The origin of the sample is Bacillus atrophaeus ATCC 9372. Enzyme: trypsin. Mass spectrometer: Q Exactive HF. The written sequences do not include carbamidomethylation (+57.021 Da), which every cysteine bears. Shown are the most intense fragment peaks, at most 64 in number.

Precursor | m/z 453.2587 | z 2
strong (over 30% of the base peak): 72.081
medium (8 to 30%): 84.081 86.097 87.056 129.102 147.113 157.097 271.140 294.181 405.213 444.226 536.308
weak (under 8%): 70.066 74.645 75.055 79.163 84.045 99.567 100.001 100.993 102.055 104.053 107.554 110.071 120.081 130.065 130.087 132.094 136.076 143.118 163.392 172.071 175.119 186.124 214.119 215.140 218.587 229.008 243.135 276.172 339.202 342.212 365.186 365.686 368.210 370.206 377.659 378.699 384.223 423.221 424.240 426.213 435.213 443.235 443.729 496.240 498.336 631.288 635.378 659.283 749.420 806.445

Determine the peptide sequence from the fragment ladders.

The precursor sits at m/z 453.2587 with charge 2+, so the neutral mass is 904.503 Da.

y fragments, read from the C-terminus, starting with one water and one proton (19.018):
y1 147.113: +128.095 = K
y2 294.181: +147.068 = F
y3 423.221: +129.040 = E
y4 536.308: +113.087 = L/I
y5 635.378: +99.070 = V
y6 749.420: +114.042 = N
y7 806.445: +57.025 = G
MH+ minus the last y ion: 99.07 = V

b ladder, read from the N-terminal end, beginning with a proton (1.007):
b ion 157.097: +156.090 = a gap, perhaps R, or G + V
b ion 271.140: +114.043 = N
b ion 370.206: +99.066 = V

Sequence matched: VGNVIEFK (theoretical mass 904.502 Da). Telling L from I takes more than these masses.

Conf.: confident, 99%
Identified fragments:
mz,ion
72.081,imm. V
84.045,imm. E-H2O
84.081,imm. K-NH3
86.097,imm. L/I
87.056,imm. N
102.055,imm. E
120.081,imm. F
129.102,a2
130.087,y1-NH3
147.113,y1
157.097,b2
172.071,int GN
186.124,int NV-CO
214.119,int NV
215.140,int IE-CO
243.135,int IE
271.140,b3
276.172,y2-H2O
294.181,y2
342.212,a4
370.206,b4
384.223,int GNVI
405.213,y3-H2O
423.221,y3
536.308,y4
635.378,y5
749.420,y6
806.445,y7